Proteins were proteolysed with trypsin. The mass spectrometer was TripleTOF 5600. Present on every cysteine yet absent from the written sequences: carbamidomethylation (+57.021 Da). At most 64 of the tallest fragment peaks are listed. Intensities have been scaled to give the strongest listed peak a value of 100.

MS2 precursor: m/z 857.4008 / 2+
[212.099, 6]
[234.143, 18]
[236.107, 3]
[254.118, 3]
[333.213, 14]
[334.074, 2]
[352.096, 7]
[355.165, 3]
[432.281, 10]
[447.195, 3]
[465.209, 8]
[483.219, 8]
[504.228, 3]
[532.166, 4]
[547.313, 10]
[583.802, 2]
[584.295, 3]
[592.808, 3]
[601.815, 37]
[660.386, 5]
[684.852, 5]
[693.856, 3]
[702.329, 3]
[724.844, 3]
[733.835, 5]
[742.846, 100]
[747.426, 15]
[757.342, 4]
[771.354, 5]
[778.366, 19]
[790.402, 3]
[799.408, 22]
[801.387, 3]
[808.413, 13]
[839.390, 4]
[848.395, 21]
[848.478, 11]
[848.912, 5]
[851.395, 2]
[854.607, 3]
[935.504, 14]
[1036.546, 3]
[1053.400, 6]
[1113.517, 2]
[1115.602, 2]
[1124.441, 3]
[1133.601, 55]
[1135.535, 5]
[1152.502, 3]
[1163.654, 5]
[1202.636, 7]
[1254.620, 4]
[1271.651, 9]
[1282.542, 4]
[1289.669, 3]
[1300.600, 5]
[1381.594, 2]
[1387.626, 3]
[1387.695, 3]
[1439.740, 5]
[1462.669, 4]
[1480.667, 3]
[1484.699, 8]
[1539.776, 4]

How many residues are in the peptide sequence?
17 residues long.

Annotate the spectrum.
234.143: y2+, 333.213: y3+, 432.281: y4+, 547.313: y5+, 660.386: y6+, 747.426: y7+, 848.478: y8+, 935.504: y9+, 1036.546: y10+, 1133.601: y11+, 1300.600: y12+, 1387.626: y13+, 1484.699: y14+, 742.846: y14++, 778.366: y15++, 1282.542: b13+, 1381.594: b14+, 1480.667: b15+, 1115.602: y11-H2O+, 1202.636: y12-H3PO4+, 601.815: y12-H3PO4++, 1289.669: y13-H3PO4+, 693.856: y14-H3PO4++, 733.835: y14-H2O++, 212.099: b3-H2O+, 483.219: b6-H3PO4+, 1462.669: b15-H2O+, 808.413: precursor-H3PO4++, 848.395: precursor-H2O++

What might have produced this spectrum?
GTAPSS(+79.97)PTSTSLDVVSK
Match confidence: very high